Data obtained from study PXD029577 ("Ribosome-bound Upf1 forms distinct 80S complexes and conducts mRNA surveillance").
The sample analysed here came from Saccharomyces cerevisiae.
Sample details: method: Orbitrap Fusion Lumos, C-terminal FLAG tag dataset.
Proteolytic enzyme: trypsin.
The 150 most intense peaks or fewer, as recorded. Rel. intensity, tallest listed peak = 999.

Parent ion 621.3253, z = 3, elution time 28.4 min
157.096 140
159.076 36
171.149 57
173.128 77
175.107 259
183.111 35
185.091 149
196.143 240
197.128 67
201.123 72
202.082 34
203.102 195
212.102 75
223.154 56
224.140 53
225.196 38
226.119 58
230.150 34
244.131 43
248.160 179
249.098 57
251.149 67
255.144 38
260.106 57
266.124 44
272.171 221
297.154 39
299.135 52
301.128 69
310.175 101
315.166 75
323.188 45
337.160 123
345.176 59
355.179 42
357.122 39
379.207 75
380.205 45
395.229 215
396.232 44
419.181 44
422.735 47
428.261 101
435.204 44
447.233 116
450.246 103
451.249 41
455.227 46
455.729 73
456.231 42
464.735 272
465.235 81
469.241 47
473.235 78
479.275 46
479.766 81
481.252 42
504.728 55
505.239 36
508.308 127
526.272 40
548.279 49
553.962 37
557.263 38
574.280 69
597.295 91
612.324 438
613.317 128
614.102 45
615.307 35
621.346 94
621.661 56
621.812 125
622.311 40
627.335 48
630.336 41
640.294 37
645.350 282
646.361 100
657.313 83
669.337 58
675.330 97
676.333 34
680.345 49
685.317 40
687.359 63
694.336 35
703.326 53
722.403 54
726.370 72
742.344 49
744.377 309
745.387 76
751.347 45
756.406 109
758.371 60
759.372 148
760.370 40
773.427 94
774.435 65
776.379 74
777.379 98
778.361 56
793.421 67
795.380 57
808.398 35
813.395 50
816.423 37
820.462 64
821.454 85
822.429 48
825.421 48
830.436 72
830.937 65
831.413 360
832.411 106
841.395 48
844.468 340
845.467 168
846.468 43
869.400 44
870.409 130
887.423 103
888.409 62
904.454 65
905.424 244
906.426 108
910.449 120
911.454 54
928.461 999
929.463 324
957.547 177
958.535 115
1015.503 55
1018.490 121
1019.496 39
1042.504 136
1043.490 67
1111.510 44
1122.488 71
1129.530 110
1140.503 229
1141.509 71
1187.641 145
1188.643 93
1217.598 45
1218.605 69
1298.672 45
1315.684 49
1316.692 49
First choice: TTTDKQTEIAQHIFTK [0.99]
Molecular formula: C81H132N22O28
Error: -2.2 ppm
Share of listed intensity explained: 32%
From protein: Methionine--tRNA ligase, cytoplasmic (MES1, P00958)
Precursor neutral mass: 1860.954 Da
Residues the ladder does not order: T3-D4, T15-K16
Ions assigned: y7 (844.468), a2 (175.107), b8 (905.424), y3 (395.229), b2 (203.102), y2 (248.160), y8 (957.547), y7 13C (845.467), b2-H2O (185.091), y10 (1187.641), y4 (508.308), internal AQH (337.160), b9 (1018.490), y6-NH3 (756.406), b8 13C (906.426), internal IAQH (450.246), b8-H2O (887.423), b6 (675.330), y6 (773.427), y10 13C (1188.643), b6-H2O (657.313), internal TDKQ (473.235), internal QHI (379.207), b7 (776.379), y14^2 (830.436), y14^2 13C (830.937), y6 13C (774.435), b7-H2O (758.371), internal TDK (345.176), y12^2 (722.403), y11 (1315.684), y11 13C (1316.692), y7^2 (422.735), y8^2 (479.275), y5^2 (323.188), y11-NH3 (1298.672), b11 (1217.598), b4 (419.181), y3 13C (396.232), y7 13C2 (846.468), internal IAQH 13C (451.249), internal QHIF (526.272), b9 13C (1019.496), y14^3 (553.962), y2-H2O (230.150), b6 13C (676.333)